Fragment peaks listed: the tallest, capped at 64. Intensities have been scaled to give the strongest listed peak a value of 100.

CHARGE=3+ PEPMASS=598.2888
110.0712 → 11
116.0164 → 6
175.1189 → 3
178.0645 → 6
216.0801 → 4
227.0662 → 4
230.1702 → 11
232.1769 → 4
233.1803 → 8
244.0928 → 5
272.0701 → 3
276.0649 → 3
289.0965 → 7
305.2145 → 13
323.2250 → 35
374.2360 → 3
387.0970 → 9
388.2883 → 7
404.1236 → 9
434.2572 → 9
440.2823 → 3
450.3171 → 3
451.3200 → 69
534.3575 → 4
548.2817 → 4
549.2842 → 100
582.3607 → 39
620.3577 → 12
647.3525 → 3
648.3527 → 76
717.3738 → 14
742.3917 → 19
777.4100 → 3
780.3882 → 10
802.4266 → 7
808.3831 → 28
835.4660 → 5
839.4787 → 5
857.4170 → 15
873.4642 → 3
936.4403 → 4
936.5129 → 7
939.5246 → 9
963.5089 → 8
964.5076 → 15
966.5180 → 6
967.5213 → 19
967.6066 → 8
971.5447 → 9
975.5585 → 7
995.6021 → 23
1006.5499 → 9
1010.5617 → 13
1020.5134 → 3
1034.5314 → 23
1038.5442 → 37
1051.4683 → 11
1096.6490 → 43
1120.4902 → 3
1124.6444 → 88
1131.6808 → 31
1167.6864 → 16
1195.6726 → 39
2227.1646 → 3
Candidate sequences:
  [TMTpro]-EDVC[Carbamidomethyl]QDC[Carbamidomethyl]MK[TMTpro]: 99%
Theoretical neutral mass: 1791.8451 Da | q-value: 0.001 | Protein's organism: Rattus norvegicus | Neutral mass: 1791.845 Da | Specificity: one end was not made by the enzyme | Order taken from the database: none
Fragment assignments:
  305.2145 cleaved tag
  404.1236 int(C[Carbamidomethyl]QD)
  434.2572 b1
  451.3200 y1
  549.2842 b2
  582.3607 y2
  620.3577 a3
  648.3527 b3
  742.3917 y3
  780.3882 a4
  808.3831 b4
  857.4170 y4
  936.4403 b5
  1051.4683 b6

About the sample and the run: Sample: Rattus norvegicus. Experimental condition: material: hippocampus; time: aged (70 weeks old at start); tmt mix: ethanol gavage and water gavage rats; fraction: 12. The enzyme used for digestion was trypsin. Instrument | Q Exactive HF.